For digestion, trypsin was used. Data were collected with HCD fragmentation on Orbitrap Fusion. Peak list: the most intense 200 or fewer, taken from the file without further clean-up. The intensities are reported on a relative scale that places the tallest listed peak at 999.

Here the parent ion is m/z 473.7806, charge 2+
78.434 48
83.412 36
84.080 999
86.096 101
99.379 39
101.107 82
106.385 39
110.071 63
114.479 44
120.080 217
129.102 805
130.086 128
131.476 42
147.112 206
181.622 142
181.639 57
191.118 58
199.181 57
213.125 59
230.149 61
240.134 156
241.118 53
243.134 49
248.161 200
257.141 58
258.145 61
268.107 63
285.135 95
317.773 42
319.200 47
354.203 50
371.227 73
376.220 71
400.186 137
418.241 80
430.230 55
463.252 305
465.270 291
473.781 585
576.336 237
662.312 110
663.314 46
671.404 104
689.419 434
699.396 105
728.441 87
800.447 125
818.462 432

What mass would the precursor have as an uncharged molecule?
945.547 Da. Working: subtract the proton mass 1.00728 from the m/z, then multiply by 2.

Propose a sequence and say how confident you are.
KELISGATK (prob. 99%)

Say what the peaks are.
imm. K-NH3 at 84.080 | imm. L/I at 86.096 | a(1) at 101.107 | y(1)-H2O at 129.102 | y(1)-NH3 at 130.086 | y(1) at 147.112 | a(2) at 230.149 | b(2)-H2O at 240.134 | b(2)-NH3 at 241.118 | internal EL at 243.134 | y(2) at 248.161 | b(2) at 258.145 | y(3) at 319.200 | b(3)-NH3 at 354.203 | b(3) at 371.227 | y(4) at 376.220 | y(5) at 463.252 | parent-NH3^2 at 465.270 | parent^2 at 473.781 | y(6) at 576.336 | y(7)-H2O at 671.404 | y(7) at 689.419 | b(7) at 699.396 | b(8) at 800.447 | y(8) at 818.462

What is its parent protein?
Stomatal closure-related actin-binding protein 1 (SCAB1, O48791), residues 322 to 330 (shared; other genes: 2).